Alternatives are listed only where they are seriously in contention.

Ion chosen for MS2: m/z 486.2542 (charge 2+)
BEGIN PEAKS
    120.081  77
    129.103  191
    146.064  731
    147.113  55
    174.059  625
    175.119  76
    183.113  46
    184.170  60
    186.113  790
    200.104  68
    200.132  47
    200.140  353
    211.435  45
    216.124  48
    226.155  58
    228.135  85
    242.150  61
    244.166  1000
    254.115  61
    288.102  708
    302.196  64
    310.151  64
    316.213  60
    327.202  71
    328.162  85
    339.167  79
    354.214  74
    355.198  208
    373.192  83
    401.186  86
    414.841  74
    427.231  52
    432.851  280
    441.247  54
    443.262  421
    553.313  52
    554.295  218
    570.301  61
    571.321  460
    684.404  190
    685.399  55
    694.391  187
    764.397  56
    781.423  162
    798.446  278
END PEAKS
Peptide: (ac)-MNLQAQPK
Conf.: 0.99
Modified residues: acetylation on the N-terminus
Mass error: +3.3 ppm
Bond coverage: 6 of 7
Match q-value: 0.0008
Organism: Homo sapiens
Stretches of unproven order: A5-Q6
Assignments:
y2	244.166
a1	146.064
b2	288.102
b1	174.059
y5	571.321
y4	443.262
internal NL-CO	200.140
y7	798.446
y5-NH3	554.295
y3-NH3	355.198
y1-H2O	129.103
y6	684.404
y7-NH3	781.423
b3	401.186
internal NL	228.135
internal QAQ	328.162
a3	373.192
y3-H2O	354.214
internal QA	200.104
internal LQ	242.150
y2-H2O	226.155
y1	147.113
internal LQAQ	441.247
internal NLQA	427.231

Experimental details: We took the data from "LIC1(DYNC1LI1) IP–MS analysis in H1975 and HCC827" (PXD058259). Sample: Homo sapiens. Non-denaturing lysis with protease/phosphatase inhibitors; anti-V5 IP of V5-DYNC1LI1 (vs IgG) on Protein A/G magnetic beads; 10% SDS-PAGE, in-gel digestion, LC-MS/MS on LCQ Classic. Recorded for this sample: strain: NCI-H1975; material: cell lysate immunoprecipitate; extract: anti-V5 immunoprecipitation, in-gel digest. Digestion protease: trypsin. These are HCD spectra.